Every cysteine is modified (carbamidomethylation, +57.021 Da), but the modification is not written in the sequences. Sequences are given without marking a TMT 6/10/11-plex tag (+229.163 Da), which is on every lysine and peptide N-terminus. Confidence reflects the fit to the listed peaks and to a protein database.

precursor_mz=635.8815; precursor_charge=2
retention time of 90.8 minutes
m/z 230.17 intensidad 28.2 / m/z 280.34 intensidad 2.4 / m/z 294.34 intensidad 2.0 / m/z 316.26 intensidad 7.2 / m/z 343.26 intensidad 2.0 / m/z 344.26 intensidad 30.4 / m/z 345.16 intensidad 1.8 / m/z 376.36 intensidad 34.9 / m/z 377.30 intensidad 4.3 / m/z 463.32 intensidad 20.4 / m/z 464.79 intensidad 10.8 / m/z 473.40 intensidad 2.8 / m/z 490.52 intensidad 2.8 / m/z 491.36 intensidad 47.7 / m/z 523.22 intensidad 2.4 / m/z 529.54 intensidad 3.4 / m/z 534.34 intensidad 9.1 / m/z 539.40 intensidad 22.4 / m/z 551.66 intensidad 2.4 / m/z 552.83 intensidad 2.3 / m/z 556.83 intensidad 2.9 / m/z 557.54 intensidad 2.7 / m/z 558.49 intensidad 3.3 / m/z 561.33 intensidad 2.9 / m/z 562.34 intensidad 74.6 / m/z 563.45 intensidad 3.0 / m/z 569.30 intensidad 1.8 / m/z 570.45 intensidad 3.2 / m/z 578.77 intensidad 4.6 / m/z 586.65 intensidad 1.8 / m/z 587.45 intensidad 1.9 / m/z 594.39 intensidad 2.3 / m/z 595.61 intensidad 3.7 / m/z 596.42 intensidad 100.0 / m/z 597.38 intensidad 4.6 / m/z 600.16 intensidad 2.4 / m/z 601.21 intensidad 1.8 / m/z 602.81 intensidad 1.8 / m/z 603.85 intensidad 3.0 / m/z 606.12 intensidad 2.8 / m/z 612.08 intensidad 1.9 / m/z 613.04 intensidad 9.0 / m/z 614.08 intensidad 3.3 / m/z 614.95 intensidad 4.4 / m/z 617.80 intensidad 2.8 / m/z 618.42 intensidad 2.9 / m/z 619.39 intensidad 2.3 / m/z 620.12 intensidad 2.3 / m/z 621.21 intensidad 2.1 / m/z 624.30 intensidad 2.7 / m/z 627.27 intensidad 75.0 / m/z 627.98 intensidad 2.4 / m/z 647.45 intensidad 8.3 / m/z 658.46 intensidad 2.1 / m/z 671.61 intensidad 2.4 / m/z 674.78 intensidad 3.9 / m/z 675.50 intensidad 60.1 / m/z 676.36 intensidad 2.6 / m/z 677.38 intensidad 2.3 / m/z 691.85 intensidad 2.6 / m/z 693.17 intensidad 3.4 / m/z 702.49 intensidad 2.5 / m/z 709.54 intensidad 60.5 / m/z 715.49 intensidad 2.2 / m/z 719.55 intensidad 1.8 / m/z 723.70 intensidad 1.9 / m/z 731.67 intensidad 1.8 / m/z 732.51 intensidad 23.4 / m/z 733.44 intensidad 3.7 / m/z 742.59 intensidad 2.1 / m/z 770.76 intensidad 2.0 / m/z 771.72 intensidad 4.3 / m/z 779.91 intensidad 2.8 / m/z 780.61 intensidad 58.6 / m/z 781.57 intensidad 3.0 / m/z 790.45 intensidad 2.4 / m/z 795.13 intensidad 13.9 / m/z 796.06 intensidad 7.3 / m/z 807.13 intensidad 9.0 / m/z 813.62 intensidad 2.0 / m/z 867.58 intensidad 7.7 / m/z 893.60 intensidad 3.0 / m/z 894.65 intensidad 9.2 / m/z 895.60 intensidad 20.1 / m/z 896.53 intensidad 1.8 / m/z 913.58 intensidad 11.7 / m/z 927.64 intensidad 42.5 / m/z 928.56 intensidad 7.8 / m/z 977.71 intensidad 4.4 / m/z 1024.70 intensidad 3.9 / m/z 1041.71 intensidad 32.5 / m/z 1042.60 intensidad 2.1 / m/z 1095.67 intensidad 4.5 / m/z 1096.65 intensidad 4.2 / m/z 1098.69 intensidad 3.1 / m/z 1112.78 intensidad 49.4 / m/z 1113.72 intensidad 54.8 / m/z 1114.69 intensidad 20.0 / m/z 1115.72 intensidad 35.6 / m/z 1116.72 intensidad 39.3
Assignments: 376.36 = y1; 539.40 = y2; 596.42 = y3; 709.54 = y4; 780.61 = y5; 927.64 = y6; 344.26 = b1; 491.36 = b2; 562.34 = b3; 675.50 = b4; 732.51 = b5; 895.60 = b6; 473.40 = b2-H2O; 658.46 = b4-NH3; 715.49 = b5-NH3; 316.26 = a1; 463.32 = a2; 534.34 = a3; 647.45 = a4; 867.58 = a6; 627.27 = precursor-H2O++; 377.30 = y1 isotope; 563.45 = b3 isotope; 597.38 = y3 isotope; 676.36 = b4 isotope; 733.44 = b5 isotope; 781.57 = y5 isotope; 896.53 = b6 isotope; 928.56 = y6 isotope
ID: NFALGYK
Match confidence: 99%
Could also be: none
Mods: only the fixed ones; Monoisotopic mass: 1269.7487 Da; Explained intensity: 60%; Protein: Non-selective voltage-gated ion channel VDAC3 (VDAC3, Q9Y277); Taxon: Homo sapiens; Neutral mass: 1269.748 Da

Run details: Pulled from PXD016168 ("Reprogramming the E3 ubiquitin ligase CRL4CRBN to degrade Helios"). Organism: Homo sapiens. Sample conditions: run type: fraction series; strain: Jurkat; material: cells; health: T-cell acute lymphoblastic leukemia cell line; time: 4 hours; tmt channels: vehicle (DMSO) x3, ALV1 1 µM, ALV2 1 µM; fraction: 17. Enzyme used for proteolysis: trypsin. MS instrument: Orbitrap Fusion Lumos | fragmentation: CID. Fragment masses are of low resolution, good to about 0.5 m/z.